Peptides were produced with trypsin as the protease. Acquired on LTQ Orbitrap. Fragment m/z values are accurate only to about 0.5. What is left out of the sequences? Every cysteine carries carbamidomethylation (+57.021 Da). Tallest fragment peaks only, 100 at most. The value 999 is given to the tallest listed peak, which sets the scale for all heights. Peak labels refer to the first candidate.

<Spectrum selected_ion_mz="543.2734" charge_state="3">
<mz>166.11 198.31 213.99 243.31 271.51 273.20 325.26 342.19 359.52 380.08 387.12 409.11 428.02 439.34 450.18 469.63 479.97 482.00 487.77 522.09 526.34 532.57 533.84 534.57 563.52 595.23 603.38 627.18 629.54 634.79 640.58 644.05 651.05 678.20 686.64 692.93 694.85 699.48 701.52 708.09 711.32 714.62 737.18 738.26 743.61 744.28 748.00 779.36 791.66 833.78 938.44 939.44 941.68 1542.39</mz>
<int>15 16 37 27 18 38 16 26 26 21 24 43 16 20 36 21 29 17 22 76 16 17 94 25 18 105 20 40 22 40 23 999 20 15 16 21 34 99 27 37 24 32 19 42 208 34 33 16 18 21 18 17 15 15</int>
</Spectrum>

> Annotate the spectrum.
213.99 = b3; 243.31 = y4++; 342.19 = b4; 439.34 = b5; 595.23 = b7 or y12++; 634.79 = y13-H2O++; 644.05 = y13++; 743.61 = y15++

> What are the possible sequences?
AAAQPVGAGVGPS(+79.97)PGRR
Confidence: 0.99

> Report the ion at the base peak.
It is y13++ at m/z 644.05: the last 13 residues (PVGAGVGPSPGRR), charge 2+.

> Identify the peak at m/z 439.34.
The signal at m/z 439.34 is annotated b5: the first 5 residues (AAAQP), charge 1+.

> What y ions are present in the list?
y4, y13 and y15.